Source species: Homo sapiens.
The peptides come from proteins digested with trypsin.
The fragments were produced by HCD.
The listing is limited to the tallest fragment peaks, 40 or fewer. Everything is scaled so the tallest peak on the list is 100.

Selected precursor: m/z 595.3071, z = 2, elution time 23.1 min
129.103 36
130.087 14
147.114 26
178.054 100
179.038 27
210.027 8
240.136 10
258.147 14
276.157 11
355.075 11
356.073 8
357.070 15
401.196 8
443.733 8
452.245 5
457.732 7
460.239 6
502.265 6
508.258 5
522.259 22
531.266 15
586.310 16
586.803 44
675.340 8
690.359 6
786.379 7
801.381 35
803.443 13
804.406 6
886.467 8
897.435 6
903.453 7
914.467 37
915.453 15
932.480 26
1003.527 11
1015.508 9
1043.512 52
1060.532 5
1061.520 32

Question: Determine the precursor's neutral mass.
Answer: The expression (m/z − 1.00728) × 2 evaluates to 1188.600 Da.

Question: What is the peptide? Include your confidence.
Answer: KEEREEIEK 99%

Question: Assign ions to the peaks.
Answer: 147.11 (y1) | 276.16 (y2) | 803.44 (y6) | 932.48 (y7) | 1061.52 (y8) | 531.27 (y8(2+)) | 258.15 (b2) | 801.38 (b6) | 401.20 (b6(2+)) | 914.47 (b7) | 457.73 (b7(2+)) | 1043.51 (b8) | 522.26 (b8(2+)) | 129.10 (y1-H2O) | 130.09 (y1-NH3) | 915.45 (y7-NH3) | 240.14 (b2-H2O) | 897.44 (b7-NH3) | 886.47 (a7) | 1015.51 (a8) | 586.31 (prec-H2O(2+)) | 586.80 (prec-NH3(2+))

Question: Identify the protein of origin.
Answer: LIM domain only protein 7 (LMO7, Q8WWI1), residues 760 to 768.

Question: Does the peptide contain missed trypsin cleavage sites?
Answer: The missed-cleavage count is 2, with no cut after K1 and R4.

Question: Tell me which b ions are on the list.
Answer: b2, b6, b7 and b8.

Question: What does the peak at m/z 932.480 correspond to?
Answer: The m/z 932.480 peak is y7, meaning the last 7 residues (EREEIEK), charge 1+.